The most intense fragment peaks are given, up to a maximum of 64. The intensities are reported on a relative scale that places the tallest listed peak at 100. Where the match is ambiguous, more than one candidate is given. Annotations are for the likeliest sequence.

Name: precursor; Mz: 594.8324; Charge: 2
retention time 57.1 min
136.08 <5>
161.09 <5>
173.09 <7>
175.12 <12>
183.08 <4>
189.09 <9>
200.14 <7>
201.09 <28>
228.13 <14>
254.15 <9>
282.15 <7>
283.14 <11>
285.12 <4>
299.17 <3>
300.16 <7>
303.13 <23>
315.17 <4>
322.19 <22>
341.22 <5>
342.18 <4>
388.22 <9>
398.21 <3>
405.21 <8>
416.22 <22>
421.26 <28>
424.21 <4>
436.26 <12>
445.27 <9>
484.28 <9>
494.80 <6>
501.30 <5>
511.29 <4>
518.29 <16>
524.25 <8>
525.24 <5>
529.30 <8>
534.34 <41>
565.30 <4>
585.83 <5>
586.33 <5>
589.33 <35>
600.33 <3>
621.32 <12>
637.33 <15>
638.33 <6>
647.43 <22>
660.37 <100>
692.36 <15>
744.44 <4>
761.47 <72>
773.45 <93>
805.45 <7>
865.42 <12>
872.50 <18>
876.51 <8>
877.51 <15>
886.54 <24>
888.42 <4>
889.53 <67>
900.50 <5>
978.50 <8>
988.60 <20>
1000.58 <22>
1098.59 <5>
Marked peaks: 175.12 y(1)+ +R | 405.21 y(3)+ +TE | 518.29 y(4)+ +L | 589.33 y(5)+ +A | 660.37 y(6)+ +A | 773.45 y(7)+ +L | 886.54 y(8)+ +L | 1000.58 y(9)+ +N | 189.09 b(2)+ +TS | 303.13 b(3)+ +N | 416.22 b(4)+ +L | 529.30 b(5)+ +L | 600.33 b(6)+ +A | 285.12 b(3)-H2O+ | 398.21 b(4)-H2O+ | 511.29 b(5)-H2O+ | 161.09 a(2)+ | 388.22 a(4)+ | 501.30 a(5)+ | 585.83 prec-H2O++ | 200.14 int. NL-CO | 228.13 int. NL | 315.17 int. SNL | 341.22 int. NLL | 586.33 prec-H2O++ isotope
Candidates: {"TSNLLAALTER": "confident"}
Formula: C50H89N15O18 | Matched intensity: 45% | Bond coverage: 8 of 10 | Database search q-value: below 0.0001 | Protein: Chromosome partition protein Smc (smc2, A0A0D8FWG2) | Precursor neutral mass: 1187.650 Da
Probable second peptide in the scan: EAVQNLLVFR (2+, m/z 594.84): 201.09 b(2)+ | 300.16 b(3)+ | 322.19 y(2)+ | 421.26 y(3)+ | 534.34 y(4)+ | 647.43 y(5)+ | 761.47 y(6)+ | 889.53 y(7)+ | 988.60 y(8)+

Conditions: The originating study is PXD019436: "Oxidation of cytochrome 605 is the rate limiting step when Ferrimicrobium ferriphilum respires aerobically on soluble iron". Species of origin: Ferrimicrobium acidiphilum DSM 19497. Sample details: strain: DSM 19497; material: cells. Proteolysis: trypsin. The instrument in this experiment was Orbitrap Fusion; ions were fragmented by HCD.